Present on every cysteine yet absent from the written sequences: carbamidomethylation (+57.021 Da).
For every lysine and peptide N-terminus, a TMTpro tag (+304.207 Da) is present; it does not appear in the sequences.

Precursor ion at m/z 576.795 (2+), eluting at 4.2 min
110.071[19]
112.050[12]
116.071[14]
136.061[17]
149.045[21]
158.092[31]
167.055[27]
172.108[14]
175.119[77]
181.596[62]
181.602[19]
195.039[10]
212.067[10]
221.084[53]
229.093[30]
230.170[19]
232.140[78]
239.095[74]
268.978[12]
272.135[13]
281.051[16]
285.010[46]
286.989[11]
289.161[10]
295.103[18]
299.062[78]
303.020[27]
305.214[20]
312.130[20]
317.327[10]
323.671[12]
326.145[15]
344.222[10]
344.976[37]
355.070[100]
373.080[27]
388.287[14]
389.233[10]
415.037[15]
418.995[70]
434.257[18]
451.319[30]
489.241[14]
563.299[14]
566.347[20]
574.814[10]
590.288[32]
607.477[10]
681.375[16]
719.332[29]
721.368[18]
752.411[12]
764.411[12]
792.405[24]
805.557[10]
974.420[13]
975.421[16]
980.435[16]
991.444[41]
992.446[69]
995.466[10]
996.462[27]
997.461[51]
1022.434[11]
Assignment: EETGAEGR
Conf.: 99%
Alternative assignments: none in contention
Chemical formula: C40[13C]7H78N12[15N]2O19
Calculated monoisotopic mass: 1151.5743 Da
Bond coverage: 7 of 7
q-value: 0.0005
What each peak is:
m/z 158.092: y1-NH3
m/z 175.119: y1
m/z 232.140: y2
m/z 305.214: whole tag
m/z 434.257: b1
m/z 489.241: y5
m/z 563.299: b2
m/z 590.288: y6
m/z 719.332: y7
m/z 721.368: b4
m/z 764.411: a5
m/z 792.405: b5

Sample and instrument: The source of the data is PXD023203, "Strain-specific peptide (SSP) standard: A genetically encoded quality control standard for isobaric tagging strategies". organism=Mus musculus. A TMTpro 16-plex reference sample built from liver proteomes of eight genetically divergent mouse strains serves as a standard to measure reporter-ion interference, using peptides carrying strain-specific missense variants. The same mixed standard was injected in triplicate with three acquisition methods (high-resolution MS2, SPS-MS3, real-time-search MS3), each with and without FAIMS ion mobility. Conditions of this sample: material: liver; mixed channels: liver from 8 mouse strains (129S1/SvImJ, A/J, C57BL/6J, CAST/EiJ, NOD/ShiLtJ, NZO/HlLtJ, PWK/PhJ, WSB/EiJ). Protease for the digest: trypsin. Peptides were fragmented with HCD and the spectra were recorded on Orbitrap Eclipse.